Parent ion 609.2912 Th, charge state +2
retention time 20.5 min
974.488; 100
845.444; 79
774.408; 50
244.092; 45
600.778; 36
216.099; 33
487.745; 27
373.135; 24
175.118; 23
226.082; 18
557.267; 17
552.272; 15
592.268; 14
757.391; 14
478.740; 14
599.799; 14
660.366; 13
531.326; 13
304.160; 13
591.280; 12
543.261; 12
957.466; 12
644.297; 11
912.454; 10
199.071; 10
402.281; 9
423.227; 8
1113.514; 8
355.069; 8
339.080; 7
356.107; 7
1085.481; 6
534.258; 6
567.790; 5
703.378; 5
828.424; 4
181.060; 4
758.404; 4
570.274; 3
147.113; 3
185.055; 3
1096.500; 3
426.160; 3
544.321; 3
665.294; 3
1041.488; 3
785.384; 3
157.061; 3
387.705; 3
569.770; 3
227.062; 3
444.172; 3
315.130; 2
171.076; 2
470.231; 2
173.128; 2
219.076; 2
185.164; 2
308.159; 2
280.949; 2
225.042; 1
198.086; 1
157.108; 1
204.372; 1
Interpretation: NEEANEEVKR [0.99]
Formula: C48H80N16O21
Monoisotopic mass: 1216.5684 Da
Share of listed intensity explained: 72%
Backbone bonds with an ion: 8 of 9
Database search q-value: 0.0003
Precursor neutral mass: 1216.568 Da
Matched peaks:
* 974.488 = y8
* 845.444 = y7
* 774.408 = y6
* 244.092 = b2
* 600.778 = p-NH3(2+)
* 216.099 = a2
* 487.745 = y8(2+)
* 373.135 = b3
* 175.118 = y1
* 226.082 = b2-H2O
* 552.272 = y9(2+)
* 478.740 = y8-H2O(2+)
* 660.366 = y5
* 531.326 = y4
* 543.261 = y9-H2O(2+)
* 957.466 = y8-NH3
* 402.281 = y3
* 423.227 = y7(2+)
* 356.107 = b3-NH3
* 828.424 = y7-NH3
* 426.160 = b4-H2O
* 387.705 = y6(2+)
* 444.172 = b4
* 315.130 = int. EAN
* 157.108 = y1-H2O

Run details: Sample species: Arabidopsis thaliana. The proteins underwent trypsin digestion.